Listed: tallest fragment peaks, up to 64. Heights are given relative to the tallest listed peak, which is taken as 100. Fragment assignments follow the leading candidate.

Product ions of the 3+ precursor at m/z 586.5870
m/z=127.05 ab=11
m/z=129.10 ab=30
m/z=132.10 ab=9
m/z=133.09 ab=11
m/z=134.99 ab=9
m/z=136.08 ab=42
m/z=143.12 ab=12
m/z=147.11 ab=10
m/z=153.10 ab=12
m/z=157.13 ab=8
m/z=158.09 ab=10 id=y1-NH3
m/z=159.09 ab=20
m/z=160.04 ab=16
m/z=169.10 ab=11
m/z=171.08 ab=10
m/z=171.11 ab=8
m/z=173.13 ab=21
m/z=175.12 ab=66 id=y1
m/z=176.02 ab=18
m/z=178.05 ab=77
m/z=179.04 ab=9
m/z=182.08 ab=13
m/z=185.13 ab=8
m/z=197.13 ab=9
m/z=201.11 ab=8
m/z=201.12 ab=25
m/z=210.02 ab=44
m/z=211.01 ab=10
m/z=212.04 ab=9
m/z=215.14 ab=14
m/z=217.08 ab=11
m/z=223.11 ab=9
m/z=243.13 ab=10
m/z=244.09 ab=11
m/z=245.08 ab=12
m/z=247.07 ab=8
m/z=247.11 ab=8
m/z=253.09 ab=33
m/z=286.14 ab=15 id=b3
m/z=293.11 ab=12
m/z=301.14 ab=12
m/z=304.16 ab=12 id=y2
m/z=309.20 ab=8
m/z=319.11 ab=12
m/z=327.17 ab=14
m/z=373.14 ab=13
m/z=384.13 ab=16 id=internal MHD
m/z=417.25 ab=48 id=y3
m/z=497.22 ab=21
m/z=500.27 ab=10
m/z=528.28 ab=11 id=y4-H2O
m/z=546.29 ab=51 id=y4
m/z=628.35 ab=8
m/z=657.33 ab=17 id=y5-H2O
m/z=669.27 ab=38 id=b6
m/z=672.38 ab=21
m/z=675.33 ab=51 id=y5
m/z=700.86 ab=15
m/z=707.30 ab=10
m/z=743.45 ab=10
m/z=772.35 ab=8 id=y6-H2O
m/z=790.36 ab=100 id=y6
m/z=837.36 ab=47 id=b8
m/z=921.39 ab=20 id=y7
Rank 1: GDLMHDPAMDEELER - high
Modifications: none; Theoretical neutral mass: 1756.7396 Da; Intensity explained: 40%; Source protein: Centriolar satellite-associated tubulin polyglutamylase complex regulator 1 (Cstpp1, Q8BHR8); Location: 259-273; Organism: Mus musculus; Stretches of unproven order: G1-L3, M4-D6, P7-A8

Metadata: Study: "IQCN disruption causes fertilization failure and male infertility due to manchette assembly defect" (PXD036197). Sample species: Mus musculus. The study examines how loss of the IQ-motif protein IQCN causes sperm head defects and fertilization failure. Calmodulin was immunoprecipitated from testes of wild-type and Iqcn knockout mice (two per group) and co-precipitated proteins were quantified label-free by LC-MS to find calmodulin-binding proteins altered by IQCN loss. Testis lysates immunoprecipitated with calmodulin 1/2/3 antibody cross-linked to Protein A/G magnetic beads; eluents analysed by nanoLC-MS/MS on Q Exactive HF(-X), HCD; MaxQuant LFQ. Digestion was done with trypsin. Measured on Q Exactive HF. The software merged each recognised isotope cluster into one peak at charge 1.